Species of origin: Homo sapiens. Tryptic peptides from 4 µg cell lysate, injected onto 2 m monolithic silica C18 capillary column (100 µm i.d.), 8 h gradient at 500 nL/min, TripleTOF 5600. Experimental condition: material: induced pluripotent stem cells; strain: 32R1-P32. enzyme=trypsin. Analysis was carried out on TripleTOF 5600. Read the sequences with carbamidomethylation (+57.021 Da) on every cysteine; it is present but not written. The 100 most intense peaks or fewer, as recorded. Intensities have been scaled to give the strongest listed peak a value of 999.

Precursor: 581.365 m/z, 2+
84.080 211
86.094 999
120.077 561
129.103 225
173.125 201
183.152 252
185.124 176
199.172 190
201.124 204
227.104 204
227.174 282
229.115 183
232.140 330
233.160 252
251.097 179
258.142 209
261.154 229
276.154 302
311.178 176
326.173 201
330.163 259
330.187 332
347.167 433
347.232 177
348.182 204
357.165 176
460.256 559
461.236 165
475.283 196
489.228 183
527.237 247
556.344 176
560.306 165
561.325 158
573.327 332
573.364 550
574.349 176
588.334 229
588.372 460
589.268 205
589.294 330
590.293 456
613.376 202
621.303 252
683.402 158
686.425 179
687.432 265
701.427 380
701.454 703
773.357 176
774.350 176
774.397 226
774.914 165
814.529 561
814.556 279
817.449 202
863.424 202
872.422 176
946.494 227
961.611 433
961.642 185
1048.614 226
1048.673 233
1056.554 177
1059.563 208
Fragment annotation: 86.094 imm. L/I, 701.454 y6, 814.529 y7, 588.372 y5, 961.611 y8, 330.187 b3-18, 687.432 b6, 129.103 y1-18, 84.080 imm. K-17, 201.124 b2, 173.125 a2, 475.283 y4, 347.232 y3, 556.344 b5-18, 574.349 b5
Assignment: LSFLLLQSIK
Confidence: 99%
Molecular formula: C56H96N12O14
Monoisotopic mass: 1160.7169 Da
Protein: Erythroid differentiation-related factor 1 (EDRF1, Q3B7T1)
Observed mass: 1160.715 Da
Order not shown by the fragments: L1-S2, S8-K10